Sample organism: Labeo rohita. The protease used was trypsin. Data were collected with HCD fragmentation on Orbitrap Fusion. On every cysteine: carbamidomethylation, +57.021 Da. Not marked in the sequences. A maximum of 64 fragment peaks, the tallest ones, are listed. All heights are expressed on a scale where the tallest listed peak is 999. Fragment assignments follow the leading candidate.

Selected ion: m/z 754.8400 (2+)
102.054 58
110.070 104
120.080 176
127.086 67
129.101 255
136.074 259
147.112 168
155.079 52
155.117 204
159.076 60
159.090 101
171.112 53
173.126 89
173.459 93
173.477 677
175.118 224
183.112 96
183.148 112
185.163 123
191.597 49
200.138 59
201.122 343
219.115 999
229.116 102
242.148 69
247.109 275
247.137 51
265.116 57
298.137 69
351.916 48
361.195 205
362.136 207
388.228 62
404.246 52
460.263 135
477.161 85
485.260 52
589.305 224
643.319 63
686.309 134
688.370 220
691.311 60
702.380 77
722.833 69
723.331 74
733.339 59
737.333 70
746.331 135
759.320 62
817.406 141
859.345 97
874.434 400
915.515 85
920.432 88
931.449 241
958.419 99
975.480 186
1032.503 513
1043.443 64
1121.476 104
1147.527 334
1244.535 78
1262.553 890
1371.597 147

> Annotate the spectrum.
102.054 imm(E) | 159.076 internal GT | 159.090 imm(W) | 175.118 y(1) | 183.112 b(2)-CH4SO | 201.122 internal EV-CO | 219.115 a(2) | 229.116 internal EV | 247.109 b(2) | 298.137 b(3)-CH4SO | 361.195 y(2) | 362.136 b(3) | 460.263 y(3) | 477.161 b(4) | 589.305 y(4) | 688.370 y(5) | 722.833 prec-CH4SO++ | 723.331 prec-CH4SO++ isotope | 817.406 y(6) | 874.434 y(7) | 975.480 y(8) | 1032.503 y(9) | 1147.527 y(10) | 1244.535 y(11)-H2O | 1262.553 y(11)

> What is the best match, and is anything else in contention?
1. M[Oxidation]VDDGTGEVEVWR	secure

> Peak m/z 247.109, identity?
Ion b(2) is the peak at m/z 247.109: the first 2 residues (MV), charge 1+.